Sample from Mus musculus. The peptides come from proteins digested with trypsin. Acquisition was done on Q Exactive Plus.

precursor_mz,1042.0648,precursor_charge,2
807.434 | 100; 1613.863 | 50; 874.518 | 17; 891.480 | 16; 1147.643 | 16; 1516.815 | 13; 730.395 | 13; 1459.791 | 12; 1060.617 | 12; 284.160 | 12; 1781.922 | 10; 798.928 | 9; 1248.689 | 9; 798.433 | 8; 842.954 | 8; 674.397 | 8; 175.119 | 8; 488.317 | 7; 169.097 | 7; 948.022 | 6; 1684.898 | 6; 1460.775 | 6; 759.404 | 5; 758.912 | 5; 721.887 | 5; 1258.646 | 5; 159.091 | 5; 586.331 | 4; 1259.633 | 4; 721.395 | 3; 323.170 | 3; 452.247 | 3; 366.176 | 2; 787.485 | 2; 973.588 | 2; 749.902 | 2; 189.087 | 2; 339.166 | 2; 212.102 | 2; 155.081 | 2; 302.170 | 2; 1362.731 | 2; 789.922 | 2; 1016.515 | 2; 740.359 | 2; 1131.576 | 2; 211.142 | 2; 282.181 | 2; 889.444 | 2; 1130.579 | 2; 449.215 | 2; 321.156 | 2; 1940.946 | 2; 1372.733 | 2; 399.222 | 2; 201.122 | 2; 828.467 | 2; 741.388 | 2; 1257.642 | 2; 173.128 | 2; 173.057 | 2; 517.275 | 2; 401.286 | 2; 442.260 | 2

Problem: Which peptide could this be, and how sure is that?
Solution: TSLPAPGPNTSSVSLWSILR
Reliability: confident, 99%
Next best: none

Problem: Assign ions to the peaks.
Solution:
| m/z | ion |
|---|---|
| 807.434 | y15(2+) |
| 1613.863 | y15 |
| 874.518 | y7 |
| 891.480 | y17(2+) |
| 1147.643 | y10 |
| 1516.815 | y14 |
| 730.395 | y13(2+) |
| 1459.791 | y13 |
| 1060.617 | y9 |
| 284.160 | b3-H2O |
| 1781.922 | y17 |
| 798.928 | y15-NH3(2+) |
| 1248.689 | y11 |
| 798.433 | y15-H2O(2+) |
| 842.954 | y16(2+) |
| 674.397 | y5 |
| 175.119 | y1 |
| 488.317 | y4 |
| 169.097 | int PA |
| 948.022 | y18(2+) |
| 1684.898 | y16 |
| 758.912 | y14(2+) |
| 721.887 | y13-NH3(2+) |
| 159.091 | immonium W |
| 721.395 | b8 |
| 323.170 | int PAPG |
| 452.247 | b5-H2O |
| 366.176 | int PGPN |
| 787.485 | y6 |
| 973.588 | y8 |
| 749.902 | y14-H2O(2+) |
| 189.087 | b2 |
| 212.102 | int PN |
| 155.081 | int PG |
| 302.170 | b3 |
| 1362.731 | y12 |
| 211.142 | int LP |
| 282.181 | int LPA |
| 399.222 | b4 |
| 201.122 | int SL |
| 173.128 | int SL-CO |
| 401.286 | y3 |

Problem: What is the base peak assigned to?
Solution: You are looking at y15(2+) at m/z 807.434, which corresponds to the last 15 residues (PGPNTSSVSLWSILR), charge 2+.